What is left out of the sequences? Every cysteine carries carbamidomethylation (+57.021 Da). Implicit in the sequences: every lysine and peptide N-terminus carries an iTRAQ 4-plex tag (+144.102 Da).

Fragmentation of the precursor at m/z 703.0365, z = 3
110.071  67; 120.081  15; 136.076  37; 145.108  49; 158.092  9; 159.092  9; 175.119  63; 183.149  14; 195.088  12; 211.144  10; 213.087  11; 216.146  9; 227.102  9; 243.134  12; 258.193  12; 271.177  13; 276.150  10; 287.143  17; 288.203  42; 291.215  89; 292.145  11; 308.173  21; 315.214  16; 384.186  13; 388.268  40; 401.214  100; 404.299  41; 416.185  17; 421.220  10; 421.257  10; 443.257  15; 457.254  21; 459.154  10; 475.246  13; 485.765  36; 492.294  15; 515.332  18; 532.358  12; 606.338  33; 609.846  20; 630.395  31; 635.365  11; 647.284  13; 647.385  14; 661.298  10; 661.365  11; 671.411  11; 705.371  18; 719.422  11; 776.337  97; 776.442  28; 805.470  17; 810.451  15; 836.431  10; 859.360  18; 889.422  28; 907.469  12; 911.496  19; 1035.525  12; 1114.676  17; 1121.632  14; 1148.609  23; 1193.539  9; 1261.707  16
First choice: AVCGEDLPPLTYDQLK (confidence 0.99)
Modifications: only the fixed ones | Elemental formula: C88[13C]6H151N21[15N]2O29S | Mass error: -1.6 ppm | Explained intensity: 34% | Bond coverage: 12 of 15 | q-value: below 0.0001 | Source protein: Lanosterol 14-alpha demethylase (Cyp51a1, Q8K0C4) | Residues: 343-358 | Species: Mus musculus | Precursor neutral mass: 2106.088 Da | Order not fixed by the main ion series: G4-D6, P9-L10
Assignments:
136.076  imm. Y
145.108  intact tag
216.146  b1
291.215  y1
315.214  b2
404.299  y2
475.246  b3
515.332  y3-NH3
532.358  y3
609.846  y9 2+
647.385  y4
776.337  b6
810.451  y5
889.422  b7
911.496  y6
1121.632  y8

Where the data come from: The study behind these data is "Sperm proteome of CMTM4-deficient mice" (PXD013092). The specimen is from Mus musculus. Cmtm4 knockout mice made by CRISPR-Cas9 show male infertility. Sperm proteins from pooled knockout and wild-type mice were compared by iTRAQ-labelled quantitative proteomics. Recorded for this sample: material: sperm; itraq mix: Cmtm4 knockout and wild type. The peptides come from proteins digested with trypsin. Recorded on Q Exactive.